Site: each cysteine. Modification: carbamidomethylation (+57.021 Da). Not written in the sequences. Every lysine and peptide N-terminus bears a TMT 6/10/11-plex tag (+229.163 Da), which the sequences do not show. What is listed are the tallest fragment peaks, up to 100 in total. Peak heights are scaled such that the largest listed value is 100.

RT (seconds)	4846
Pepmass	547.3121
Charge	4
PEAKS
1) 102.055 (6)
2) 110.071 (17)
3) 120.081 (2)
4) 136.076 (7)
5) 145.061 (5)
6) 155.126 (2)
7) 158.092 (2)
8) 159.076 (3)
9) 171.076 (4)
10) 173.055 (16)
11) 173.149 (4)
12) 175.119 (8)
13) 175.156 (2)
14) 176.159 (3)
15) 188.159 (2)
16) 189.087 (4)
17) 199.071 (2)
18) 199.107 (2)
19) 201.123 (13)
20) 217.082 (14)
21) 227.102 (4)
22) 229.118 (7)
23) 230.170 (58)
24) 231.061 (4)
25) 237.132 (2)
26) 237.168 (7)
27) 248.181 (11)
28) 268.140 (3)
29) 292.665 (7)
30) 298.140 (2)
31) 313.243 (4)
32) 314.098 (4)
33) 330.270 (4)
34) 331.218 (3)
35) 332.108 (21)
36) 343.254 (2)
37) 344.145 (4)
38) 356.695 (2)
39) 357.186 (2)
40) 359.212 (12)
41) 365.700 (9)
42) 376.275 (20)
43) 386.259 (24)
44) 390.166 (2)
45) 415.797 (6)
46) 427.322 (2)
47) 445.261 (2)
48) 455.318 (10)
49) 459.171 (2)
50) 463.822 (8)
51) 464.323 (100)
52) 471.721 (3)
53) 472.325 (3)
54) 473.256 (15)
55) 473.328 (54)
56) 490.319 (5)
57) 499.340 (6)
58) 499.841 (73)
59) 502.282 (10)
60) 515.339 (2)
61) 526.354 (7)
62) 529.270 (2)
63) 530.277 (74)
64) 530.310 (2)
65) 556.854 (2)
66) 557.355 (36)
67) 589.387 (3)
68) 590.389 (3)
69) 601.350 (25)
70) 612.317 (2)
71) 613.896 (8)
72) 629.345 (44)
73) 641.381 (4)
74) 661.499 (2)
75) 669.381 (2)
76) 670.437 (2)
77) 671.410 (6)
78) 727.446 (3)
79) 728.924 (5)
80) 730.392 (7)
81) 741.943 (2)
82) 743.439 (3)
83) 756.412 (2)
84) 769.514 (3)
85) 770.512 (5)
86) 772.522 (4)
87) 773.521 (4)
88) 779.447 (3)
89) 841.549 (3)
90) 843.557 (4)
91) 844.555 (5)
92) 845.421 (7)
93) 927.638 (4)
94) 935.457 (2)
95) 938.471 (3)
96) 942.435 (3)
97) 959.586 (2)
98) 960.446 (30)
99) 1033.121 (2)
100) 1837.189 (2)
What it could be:
1) ENGVTDDLDAPKPK (confident)
Explained intensity: 74%
From protein: ATP-dependent RNA helicase DDX50 (Ddx50, Q99MJ9)
Location: 49-62
Taxon: Mus musculus
Order not fixed by the main ion series: none
Peak labels: E immonium (102.055), int TD-CO (189.087), int TD-H2O (199.071), int VT (201.123), int TD (217.082), int DL (229.118), whole tag (230.170), int DD (231.061), y2^2 (237.168), int TDD-H2O (314.098), a1 (331.218), int TDD (332.108), int DDL (344.145), b1 (359.212), y1 (376.275), y3^2 (415.797), a2 (445.261), y2-H2O (455.318), int DDLD (459.171), y4^2 (464.323), b2 (473.256), y2 (473.328), y5^2 (499.841), a3 (502.282), int APK (526.354), b3 (530.277), y6^2 (557.355), a4 (601.350), b4-NH3 (612.317), y7^2 (613.896), b4 (629.345), int DAPK (641.381), y8^2 (671.410), y9^2 (728.924), b5 (730.392), y10^2 (779.447), b6 (845.421), y4 (927.638), b7-H2O (942.435), b7 (960.446)

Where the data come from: Organism(s): Mus musculus. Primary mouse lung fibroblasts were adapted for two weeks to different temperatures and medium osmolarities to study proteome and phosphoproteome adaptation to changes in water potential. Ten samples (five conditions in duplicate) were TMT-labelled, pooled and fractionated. Recorded for this sample: material: primary lung fibroblasts; tmt channels: control, hypoosmotic, hyperosmotic, low temperature, high temperature (duplicates) mixed in one run. The digesting enzyme was trypsin. The spectra come from Q Exactive, and fragmentation was by HCD.